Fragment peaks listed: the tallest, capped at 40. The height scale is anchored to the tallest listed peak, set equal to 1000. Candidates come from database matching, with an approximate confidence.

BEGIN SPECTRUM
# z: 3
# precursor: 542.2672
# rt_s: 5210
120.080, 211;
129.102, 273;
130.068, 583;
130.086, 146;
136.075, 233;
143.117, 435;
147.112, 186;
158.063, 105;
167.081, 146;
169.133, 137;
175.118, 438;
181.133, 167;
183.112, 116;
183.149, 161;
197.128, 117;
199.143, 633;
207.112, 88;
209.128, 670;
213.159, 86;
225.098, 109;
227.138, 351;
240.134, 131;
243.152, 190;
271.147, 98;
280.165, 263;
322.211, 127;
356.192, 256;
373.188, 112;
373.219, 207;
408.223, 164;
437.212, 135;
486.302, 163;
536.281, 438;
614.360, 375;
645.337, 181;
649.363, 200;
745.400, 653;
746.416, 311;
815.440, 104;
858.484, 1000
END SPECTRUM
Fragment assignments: 147.112 = y1, 645.337 = y5, 158.063 = b1, 271.147 = b2, 129.102 = y1-H2O, 130.086 = y1-NH3, 130.068 = a1, 243.152 = a2
Top candidate: [+26.0157]-MLLDSEQHPC[+57.0215]QLK
Confidence: possible, 40%
Measured neutral mass: 1623.780 Da

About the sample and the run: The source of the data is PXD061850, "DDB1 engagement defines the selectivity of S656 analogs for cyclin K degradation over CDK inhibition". The sample was sourced from Homo sapiens. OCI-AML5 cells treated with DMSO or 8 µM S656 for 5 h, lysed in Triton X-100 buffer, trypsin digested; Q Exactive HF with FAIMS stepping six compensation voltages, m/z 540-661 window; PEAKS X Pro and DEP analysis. Enzyme: trypsin. Instrument: Q Exactive HF, HCD.